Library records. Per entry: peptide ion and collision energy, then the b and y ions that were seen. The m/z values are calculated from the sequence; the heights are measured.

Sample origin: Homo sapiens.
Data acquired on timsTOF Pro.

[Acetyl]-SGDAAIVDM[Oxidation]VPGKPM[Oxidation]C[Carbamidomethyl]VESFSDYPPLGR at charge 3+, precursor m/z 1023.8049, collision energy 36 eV
1419.637 ... 40 b26^2+ | 1267.595 ... 47 y11 | 1114.509 ... 56 b11 | 978.453 ... 33 y17^2+ |
966.431 ... 94 b18^2+ | 904.452 ... 8 y8 | 901.910 ... 100 b17^2+ | 852.375 ... 28 b16^2+ |
817.420 ... 67 y7 | 772.360 ... 91 b15^2+ | 702.393 ... 32 y6 | 539.330 ... 80 y5 |
442.277 ... 76 y4

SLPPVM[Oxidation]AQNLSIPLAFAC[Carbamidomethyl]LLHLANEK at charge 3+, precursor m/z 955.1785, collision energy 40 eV
1067.555 ... 22 b10 | 954.471 ... 36 b9 | 937.547 ... 48 y8 | 898.990 ... 27 y16^2+ |
798.932 ... 100 y14^2+ | 712.370 ... 34 b7 | 711.378 ... 66 y6 | 584.811 ... 67 y10^2+ |
461.235 ... 33 y4 | 390.198 ... 35 y3 | 298.176 ... 61 b3

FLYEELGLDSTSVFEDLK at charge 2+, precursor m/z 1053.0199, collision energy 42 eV
1681.817 ... 12 y15 | 1310.647 ... 24 y12 | 1253.626 ... 22 y11 | 1167.557 ... 20 b10 |
1140.542 ... 28 y10 | 1080.525 ... 19 b9 | 1025.515 ... 28 y9 | 965.498 ... 45 b8 |
938.483 ... 22 y8 | 852.414 ... 11 b7 | 837.435 ... 25 y7 | 795.392 ... 62 b6 |
750.403 ... 13 y6 | 682.308 ... 100 b5 | 651.335 ... 21 y5 | 553.266 ... 34 b4 |
504.266 ... 12 y4 | 424.223 ... 29 b3 | 375.224 ... 33 y3